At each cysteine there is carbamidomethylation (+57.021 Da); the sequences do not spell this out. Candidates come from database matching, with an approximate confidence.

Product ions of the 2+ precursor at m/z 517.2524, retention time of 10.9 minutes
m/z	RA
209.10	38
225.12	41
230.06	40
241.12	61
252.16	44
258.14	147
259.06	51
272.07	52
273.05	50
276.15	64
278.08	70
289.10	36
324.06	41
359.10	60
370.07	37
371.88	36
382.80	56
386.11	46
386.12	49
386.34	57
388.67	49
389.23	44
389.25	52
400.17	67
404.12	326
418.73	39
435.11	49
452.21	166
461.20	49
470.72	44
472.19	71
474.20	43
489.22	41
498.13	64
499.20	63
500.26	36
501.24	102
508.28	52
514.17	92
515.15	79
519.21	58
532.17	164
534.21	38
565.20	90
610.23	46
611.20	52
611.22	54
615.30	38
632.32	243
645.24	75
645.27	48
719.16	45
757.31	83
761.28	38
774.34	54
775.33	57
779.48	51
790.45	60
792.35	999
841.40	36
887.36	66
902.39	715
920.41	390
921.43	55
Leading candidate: IQCNELEK
Confidence: 0.99
Next best: none in contention
Mods: only the fixed ones; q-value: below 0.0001; Protein's organism: Bos taurus; Residues whose order the peaks leave open: N4-E5, E7-K8
Fragment assignments:
225.12: b2-17
258.14: y2-18
276.15: y2
386.11: int CNE-18
389.25: y3
404.12: int CNE
452.21: y7-17^2+
499.20: b4-17
500.26: y4-18
501.24: y4-17
615.30: y5-17
632.32: y5
645.27: b5
774.34: y6-18
775.33: y6-17
792.35: y6
902.39: y7-18
920.41: y7

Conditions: Organism: Bos taurus. Sample details: material: pool of 4 embryos; time: 8-12 cell stage. Proteins were subjected to digestion with trypsin. Run on timsTOF.